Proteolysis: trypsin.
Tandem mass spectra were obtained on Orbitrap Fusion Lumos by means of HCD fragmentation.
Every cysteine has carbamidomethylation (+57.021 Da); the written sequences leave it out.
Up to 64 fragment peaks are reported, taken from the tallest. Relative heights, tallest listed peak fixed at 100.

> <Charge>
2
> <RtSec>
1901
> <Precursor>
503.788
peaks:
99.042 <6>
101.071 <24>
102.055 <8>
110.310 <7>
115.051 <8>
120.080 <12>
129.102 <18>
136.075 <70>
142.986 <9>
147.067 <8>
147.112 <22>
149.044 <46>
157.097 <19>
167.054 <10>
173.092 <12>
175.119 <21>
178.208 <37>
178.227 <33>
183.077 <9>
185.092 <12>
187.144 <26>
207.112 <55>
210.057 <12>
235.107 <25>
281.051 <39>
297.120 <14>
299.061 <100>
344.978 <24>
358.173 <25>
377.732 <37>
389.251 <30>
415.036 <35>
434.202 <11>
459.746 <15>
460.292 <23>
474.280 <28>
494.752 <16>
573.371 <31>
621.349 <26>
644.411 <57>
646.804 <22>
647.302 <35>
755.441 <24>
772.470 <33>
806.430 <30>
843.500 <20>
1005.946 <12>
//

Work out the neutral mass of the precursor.
The neutral mass is 1005.561 Da, from (m/z − 1.00728) × 2.

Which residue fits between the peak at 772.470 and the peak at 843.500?
Measured gap 71.030 versus residue mass 71.037: a match to alanine (A).

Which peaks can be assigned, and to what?
136.075  imm Y
644.411  y5+
207.112  a2+
772.470  y6+
573.371  y4+
235.107  b2+
101.071  imm Q
755.441  y6-NH3+
460.292  y3+
147.112  y1+
843.500  y7+
129.102  y1-H2O+
434.202  b4+

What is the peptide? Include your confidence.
{"YAQAIK(gg)AK": "98%"}

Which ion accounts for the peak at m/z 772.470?
The m/z 772.470 peak is y6+, meaning the last 6 residues (QAIKAK), charge 1+.

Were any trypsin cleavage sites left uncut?
None.

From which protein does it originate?
General transcription factor II-I (GTF2I, P78347), residues 373 to 380.